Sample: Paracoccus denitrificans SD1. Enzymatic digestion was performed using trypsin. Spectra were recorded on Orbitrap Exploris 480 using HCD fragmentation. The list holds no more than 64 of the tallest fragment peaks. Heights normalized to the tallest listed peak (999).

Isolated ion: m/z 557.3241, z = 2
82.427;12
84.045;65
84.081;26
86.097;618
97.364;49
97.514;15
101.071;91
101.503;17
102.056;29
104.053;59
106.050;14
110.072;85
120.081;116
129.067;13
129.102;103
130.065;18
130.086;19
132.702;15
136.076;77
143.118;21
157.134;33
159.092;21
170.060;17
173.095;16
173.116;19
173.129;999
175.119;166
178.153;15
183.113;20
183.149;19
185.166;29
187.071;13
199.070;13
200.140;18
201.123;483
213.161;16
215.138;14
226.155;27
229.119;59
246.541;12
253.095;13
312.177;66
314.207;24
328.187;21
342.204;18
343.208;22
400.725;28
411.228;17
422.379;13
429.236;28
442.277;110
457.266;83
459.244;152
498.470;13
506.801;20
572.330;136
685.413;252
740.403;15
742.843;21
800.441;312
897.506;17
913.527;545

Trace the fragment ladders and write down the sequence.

Converting the precursor at m/z 557.3241 (2+) to neutral mass gives 1112.634 Da.

y ladder from the C-terminus, baseline water + proton = 19.018:
y1 175.119: +156.101 = R
y2 312.177: +137.058 = H
y3 459.244: +147.067 = F
y4 572.330: +113.086 = L/I
y5 685.413: +113.083 = L/I
y6 800.441: +115.028 = D
y7 913.527: +113.086 = L/I
Gap from the last y ion to MH+: 200.11 = maybe L/I + S, or T + V; order not shown

b series (read from the N-terminus; start 1.007, a proton):
b2 201.123: +200.116 = maybe L/I + S, or T + V; order not shown
b3 314.207: +113.084 = L/I
b4 429.236: +115.029 = D

So far the sequence reads [200.116]LDLLFHR, with masses in place of the unread parts. I and L are not distinguished.

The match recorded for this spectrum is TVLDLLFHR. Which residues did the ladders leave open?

Gap 200.116 -> TV (200.116)
Calculated mass 1112.634 Da; observed 1112.634 Da.

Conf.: confident
Peak assignments:
  175.119 y1 +R
  312.177 y2 +H
  459.244 y3 +F
  572.330 y4 +L
  685.413 y5 +L
  343.208 y5++
  800.441 y6 +D
  400.725 y6++
  913.527 y7 +L
  457.266 y7++
  506.801 y8++ +V
  201.123 b2 +TV
  314.207 b3 +L
  429.236 b4 +D
  183.113 b2-H2O
  411.228 b4-H2O
  173.129 a2
  185.166 internal VL-CO
  213.161 internal VL
  229.119 internal LD
  328.187 internal VLD
  342.204 internal LDL
  86.097 imm L/I
  110.072 imm H
  120.081 imm F